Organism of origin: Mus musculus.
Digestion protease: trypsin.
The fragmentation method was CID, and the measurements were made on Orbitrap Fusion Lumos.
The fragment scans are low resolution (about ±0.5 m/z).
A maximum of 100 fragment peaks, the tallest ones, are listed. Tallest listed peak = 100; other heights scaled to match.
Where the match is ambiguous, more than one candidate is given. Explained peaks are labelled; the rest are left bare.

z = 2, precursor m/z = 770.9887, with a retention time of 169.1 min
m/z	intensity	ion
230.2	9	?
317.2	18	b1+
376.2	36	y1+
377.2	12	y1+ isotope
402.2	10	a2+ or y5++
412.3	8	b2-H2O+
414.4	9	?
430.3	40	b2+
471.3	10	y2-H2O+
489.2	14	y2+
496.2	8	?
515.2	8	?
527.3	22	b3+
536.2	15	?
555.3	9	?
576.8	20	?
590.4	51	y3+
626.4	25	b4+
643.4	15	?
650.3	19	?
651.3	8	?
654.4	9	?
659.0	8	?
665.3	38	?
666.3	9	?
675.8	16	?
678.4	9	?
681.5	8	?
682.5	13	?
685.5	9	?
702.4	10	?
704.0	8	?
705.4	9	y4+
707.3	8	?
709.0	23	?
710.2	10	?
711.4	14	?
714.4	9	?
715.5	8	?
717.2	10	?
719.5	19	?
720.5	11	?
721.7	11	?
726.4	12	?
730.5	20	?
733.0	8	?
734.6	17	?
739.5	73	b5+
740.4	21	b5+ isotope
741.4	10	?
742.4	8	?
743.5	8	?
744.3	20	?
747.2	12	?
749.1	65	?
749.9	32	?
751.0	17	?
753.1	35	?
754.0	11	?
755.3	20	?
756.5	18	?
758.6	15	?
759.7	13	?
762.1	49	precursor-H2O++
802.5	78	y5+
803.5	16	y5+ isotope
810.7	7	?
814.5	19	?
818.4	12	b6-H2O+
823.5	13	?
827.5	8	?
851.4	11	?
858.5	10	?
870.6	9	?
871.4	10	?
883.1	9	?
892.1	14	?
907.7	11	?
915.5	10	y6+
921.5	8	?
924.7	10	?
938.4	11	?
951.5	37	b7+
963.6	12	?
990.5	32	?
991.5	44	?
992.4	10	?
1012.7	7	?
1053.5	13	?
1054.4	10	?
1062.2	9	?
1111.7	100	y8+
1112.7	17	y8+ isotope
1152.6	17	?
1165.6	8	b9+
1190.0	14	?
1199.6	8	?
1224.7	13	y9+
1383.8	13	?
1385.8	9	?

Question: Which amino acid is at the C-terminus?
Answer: Lysine, i.e. K.

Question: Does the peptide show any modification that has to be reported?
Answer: Reportable modification: yes; a TMT 6/10/11-plex tag on the N-terminus and a TMT 6/10/11-plex tag on K10.

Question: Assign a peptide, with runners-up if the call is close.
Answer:
1. [+229.1629]-SLPVIPDTIK[+229.1629] | 0.99

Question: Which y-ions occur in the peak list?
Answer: y1, y2, y3, y4, y5, y6, y8 and y9.

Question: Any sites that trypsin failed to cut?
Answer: There are none.